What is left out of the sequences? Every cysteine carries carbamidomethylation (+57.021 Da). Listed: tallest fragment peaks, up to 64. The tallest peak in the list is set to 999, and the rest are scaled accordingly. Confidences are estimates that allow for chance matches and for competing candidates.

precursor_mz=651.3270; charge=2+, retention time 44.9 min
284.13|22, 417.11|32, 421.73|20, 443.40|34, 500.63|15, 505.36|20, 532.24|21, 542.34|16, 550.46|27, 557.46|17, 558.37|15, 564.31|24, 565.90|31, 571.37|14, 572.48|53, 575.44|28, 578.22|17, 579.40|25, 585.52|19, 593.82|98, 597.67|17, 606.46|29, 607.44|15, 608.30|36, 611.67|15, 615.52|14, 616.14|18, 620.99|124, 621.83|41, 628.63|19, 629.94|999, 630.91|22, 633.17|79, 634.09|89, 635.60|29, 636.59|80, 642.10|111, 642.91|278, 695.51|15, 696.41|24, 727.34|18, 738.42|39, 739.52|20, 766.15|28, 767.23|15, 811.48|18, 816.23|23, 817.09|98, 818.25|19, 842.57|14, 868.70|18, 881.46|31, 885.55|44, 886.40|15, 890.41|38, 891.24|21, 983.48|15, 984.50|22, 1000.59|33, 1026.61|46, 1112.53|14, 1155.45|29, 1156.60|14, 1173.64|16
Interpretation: DSVDFYTRK(carb)K - fairly confident, 90%
Modified residues: carbamylation on K9
Chemical formula: C57H88N16O19
Calculated mass: 1300.6412 Da
Explained intensity: 19%
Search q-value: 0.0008
Protein: Malonate-semialdehyde dehydrogenase (iolA, P42412)
Species: Bacillus subtilis
Observed mass: 1300.639 Da
Order taken from the database: T7-R8
Ions assigned:
575.44,y4
738.42,y5
885.55,y6
443.40,y6++
1000.59,y7
550.46,y8++
593.82,y9++
417.11,b4
564.31,b5
727.34,b6
984.50,b8
1155.45,b9
284.13,b3-H2O
642.10,p-H2O++
739.52,y5 M+1
886.40,y6 M+1
1156.60,b9 M+1

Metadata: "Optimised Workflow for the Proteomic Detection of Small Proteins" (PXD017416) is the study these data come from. The sample was taken from Bacillus subtilis subsp. subtilis str. 168. Experimental condition: strain: 168 trp+; material: cells; extract: Lys-C digest; method: LTQ Orbitrap Elite, CID. Fragmentation used: CID. Fragment tolerance: 0.5 m/z.